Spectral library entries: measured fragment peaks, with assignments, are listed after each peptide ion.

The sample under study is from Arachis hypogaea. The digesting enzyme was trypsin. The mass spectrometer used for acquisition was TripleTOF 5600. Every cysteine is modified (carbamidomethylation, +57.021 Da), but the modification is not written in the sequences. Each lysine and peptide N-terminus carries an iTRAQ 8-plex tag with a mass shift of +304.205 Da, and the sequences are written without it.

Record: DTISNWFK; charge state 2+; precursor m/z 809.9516
(136.076 9)
(141.099 13)
(145.111 11)
(147.110 7)
(159.106 7)
(160.090 8)
(163.094 8)
(163.113 11)
(175.120 7)
(187.089 7)
(201.179 20)
(203.181 8)
(205.194 9)
(219.190 22)
(221.196 7)
(223.199 9)
(253.081 7)
(255.085 26)
(259.100 9)
(289.207 7)
(305.211 12) cleaved tag
(323.229 10)
(398.199 7)
(418.298 7)
(420.236 22) b1
(420.258 7)
(434.253 10)
(451.311 22) y1
(451.328 15)
(521.290 9) b2
(598.379 9) y2
(615.328 6)
(634.368 10) b3
(644.404 7)
(647.381 6)
(651.362 6)
(693.419 10)
(807.415 6)
(822.499 6)
(835.433 7) b5
(875.489 11)
(977.517 10)
(985.546 7) y5
(990.560 7)
(1021.515 14) b6
(1136.579 7)
(1150.581 7) b7-H2O
(1168.582 8) b7
(1169.614 6)
(1199.629 6)
(1199.699 6)
(1296.682 12)
(1312.660 6)
(1314.661 6)
(1314.724 26)
(1325.753 7)
(1396.740 8)
(1400.750 8)
(1452.825 7)
(1476.865 8)
(1515.921 10)
(1616.830 15)
(1618.924 100)
(1618.992 12)
Estimated probability: 0.99

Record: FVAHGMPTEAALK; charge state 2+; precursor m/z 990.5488
(138.049 6)
(145.106 14)
(163.107 6)
(172.109 6)
(199.111 16)
(201.116 7)
(201.183 8)
(203.188 7)
(219.196 14)
(270.125 6)
(365.203 4)
(417.219 4)
(418.295 4)
(451.311 17) y1
(452.283 21) b1
(510.282 6)
(531.244 5)
(548.360 27)
(548.386 10)
(551.344 13) b2
(564.398 10) y2
(599.328 4)
(622.387 16) b3
(630.270 4)
(706.466 8) y4
(716.343 4)
(731.464 6)
(732.429 4)
(744.382 5)
(758.427 5)
(759.438 7) b4
(772.483 7)
(806.434 6)
(816.452 5) b5
(819.481 11)
(877.464 4)
(881.487 4)
(881.968 4)
(919.495 6)
(924.416 6)
(947.489 12) b6
(1033.622 8) y7
(1034.589 6)
(1141.525 6)
(1194.669 4)
(1221.657 6) y9
(1221.714 6)
(1222.697 7)
(1354.628 5)
(1363.698 4)
(1416.722 4) b11
(1429.783 6) y11
(1980.072 100)
Estimated probability: 0.99